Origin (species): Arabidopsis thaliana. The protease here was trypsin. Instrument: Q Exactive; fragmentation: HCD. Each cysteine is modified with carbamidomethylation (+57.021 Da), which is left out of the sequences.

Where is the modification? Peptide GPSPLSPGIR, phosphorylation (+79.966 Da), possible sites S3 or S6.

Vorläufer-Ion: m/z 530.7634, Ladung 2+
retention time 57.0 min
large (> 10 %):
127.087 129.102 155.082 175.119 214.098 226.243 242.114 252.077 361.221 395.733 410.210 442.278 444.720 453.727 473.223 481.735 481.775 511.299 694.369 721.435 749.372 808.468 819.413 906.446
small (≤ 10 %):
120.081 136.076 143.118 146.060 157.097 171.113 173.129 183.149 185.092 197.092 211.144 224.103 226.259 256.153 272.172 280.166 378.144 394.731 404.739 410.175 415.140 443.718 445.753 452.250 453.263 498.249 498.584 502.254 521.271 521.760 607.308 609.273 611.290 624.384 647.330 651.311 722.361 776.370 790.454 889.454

Judged by b3 at 242.114, y7 2+ at 410.210 and y7 at 819.413, the fit is to S6 and not to S3. The modification is located at S6, i.e. GPSPLS(ph)PGIR.

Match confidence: high
Fragment matches:
y7 2+ 410.210
a2 127.087
y7-H3PO4 721.435
b2 155.082
y7 819.413
y4 442.278
b3 242.114
parent-H3PO4 2+ 481.775
y8-H3PO4 808.468
y8 906.446
y7-H3PO4 2+ 361.221
y1 175.119
y8-H2O 2+ 444.720
y5-H3PO4 511.299
y8 2+ 453.727
parent-H2O 2+ 521.760
y6-H3PO4 624.384
y5 609.273
b6-H3PO4 521.271
internal GI 171.113
b3-H2O 224.103
internal PLS(ph) 378.144
y6 722.361
y9 2+ 502.254
internal PS 185.092
y5-H3PO4 2+ 256.153
y9-H3PO4 2+ 453.263
internal PS-CO 157.097
y8-H3PO4 2+ 404.739
b5 452.250
internal GI-CO 143.118
internal PL-CO 183.149
internal PL 211.144